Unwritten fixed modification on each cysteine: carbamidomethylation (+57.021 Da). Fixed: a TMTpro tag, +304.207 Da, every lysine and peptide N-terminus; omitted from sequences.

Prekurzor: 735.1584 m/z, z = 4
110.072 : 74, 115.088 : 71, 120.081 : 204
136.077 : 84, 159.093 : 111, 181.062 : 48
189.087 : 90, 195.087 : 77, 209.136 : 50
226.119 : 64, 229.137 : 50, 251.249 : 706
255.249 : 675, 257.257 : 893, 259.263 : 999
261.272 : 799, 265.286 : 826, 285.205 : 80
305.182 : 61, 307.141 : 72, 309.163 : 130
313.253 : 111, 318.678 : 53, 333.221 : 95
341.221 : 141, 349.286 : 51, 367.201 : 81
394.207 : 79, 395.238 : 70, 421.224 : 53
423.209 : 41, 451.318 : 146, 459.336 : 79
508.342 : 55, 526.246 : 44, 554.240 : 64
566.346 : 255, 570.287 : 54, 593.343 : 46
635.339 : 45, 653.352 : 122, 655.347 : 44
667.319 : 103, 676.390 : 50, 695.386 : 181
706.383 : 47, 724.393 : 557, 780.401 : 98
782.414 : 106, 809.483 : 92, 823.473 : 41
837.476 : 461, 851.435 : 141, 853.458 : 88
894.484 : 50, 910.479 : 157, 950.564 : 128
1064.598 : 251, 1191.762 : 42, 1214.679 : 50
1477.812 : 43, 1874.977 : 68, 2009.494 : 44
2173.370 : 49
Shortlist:
1. NFSAIINPPQACILAIGASEDK (99%)
Modifications: only the fixed ones | Formula: C118[13C]14H215N29[15N]4O39S | Precursor mass error: +4.0 ppm | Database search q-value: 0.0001 | Species: Cricetulus griseus | Order not fixed by the main ion series: N1-S3, P8-I16
Peak identities: 451.318: y1, 566.346: y2, 695.386: y3, 782.414: y4, 853.458: y5, 910.479: y6, 653.352: b3, 724.393: b4, 837.476: b5, 950.564: b6, 1064.598: b7, 635.339: b3-H2O, 706.383: b4-H2O, 809.483: a5, 394.207: int. PPQA, 554.240: int. PPQAC, 667.319: int. PPQACI, 120.081: immonium F

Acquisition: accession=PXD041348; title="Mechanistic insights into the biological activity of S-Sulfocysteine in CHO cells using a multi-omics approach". The sample material stems from Cricetulus griseus. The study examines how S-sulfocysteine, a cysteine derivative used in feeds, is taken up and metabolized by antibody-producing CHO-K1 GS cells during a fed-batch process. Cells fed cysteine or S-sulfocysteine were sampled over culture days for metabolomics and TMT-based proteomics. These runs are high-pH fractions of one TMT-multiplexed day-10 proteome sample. Conditions of this sample: run type: fraction series; strain: CHO-K1 GS; material: cells; extract: tryptic peptides, high pH reversed-phase fraction; fraction: fraction 4. The peptides come from proteins digested with trypsin. Instrument for these spectra: timsTOF Pro.